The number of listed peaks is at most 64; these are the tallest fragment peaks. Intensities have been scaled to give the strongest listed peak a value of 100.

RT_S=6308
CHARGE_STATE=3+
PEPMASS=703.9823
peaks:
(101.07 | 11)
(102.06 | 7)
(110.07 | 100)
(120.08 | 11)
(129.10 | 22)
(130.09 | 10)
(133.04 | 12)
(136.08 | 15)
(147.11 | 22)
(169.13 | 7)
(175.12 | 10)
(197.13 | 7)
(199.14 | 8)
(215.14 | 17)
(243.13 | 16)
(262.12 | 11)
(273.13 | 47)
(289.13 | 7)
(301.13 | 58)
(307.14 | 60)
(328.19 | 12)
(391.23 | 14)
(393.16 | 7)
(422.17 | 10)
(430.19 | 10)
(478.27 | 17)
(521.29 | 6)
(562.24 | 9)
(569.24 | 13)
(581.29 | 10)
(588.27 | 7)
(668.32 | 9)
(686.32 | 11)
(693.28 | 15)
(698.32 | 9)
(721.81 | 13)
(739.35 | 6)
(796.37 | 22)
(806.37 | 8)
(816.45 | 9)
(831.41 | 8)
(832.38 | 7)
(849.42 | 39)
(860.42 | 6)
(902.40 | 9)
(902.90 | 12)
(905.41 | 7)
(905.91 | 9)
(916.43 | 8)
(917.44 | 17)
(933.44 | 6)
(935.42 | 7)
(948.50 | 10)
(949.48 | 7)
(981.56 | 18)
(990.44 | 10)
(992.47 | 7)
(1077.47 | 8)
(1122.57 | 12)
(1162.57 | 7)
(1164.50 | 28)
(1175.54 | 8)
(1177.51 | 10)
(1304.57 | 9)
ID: HYFNMIEGQGHGAVFDC[Carbamidomethyl]K
Posterior probability: 0.99
Modified residues: carbamidomethylation on C17
Matched intensity: 68%
Backbone bonds with an ion: 14 of 17
Measured neutral mass: 2108.925 Da
Residues the ladder does not order: H1-Y2, F3-N4, G8-Q9
Identified fragments:
101.07	immonium Q
102.06	immonium E
110.07	immonium H
120.08	immonium F
129.10	y1-H2O
130.09	y1-NH3
133.04	immonium C(cam)
136.08	immonium Y
147.11	y1
215.14	int(IE-CO)
243.13	int(IE)
262.12	int(FN)
273.13	a2
289.13	y2-H2O
301.13	b2
307.14	y2
393.16	int(FNM)
422.17	y3
430.19	b3-H2O
562.24	b4
569.24	y4
588.27	y11++
668.32	y5
693.28	b5
721.81	b13++
739.35	y6
796.37	y7
806.37	b6
902.40	b16++
902.90	b16++ 13C
905.41	y16++
905.91	y16++ 13C
933.44	y8
935.42	b7
990.44	y9
1175.54	y11
1177.51	b10
1304.57	y12

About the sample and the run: Sample conditions: organism: Gallus gallus; fraction: high-pH fraction 7. The peptides come from proteins digested with trypsin. Spectra were recorded on Q Exactive using HCD fragmentation.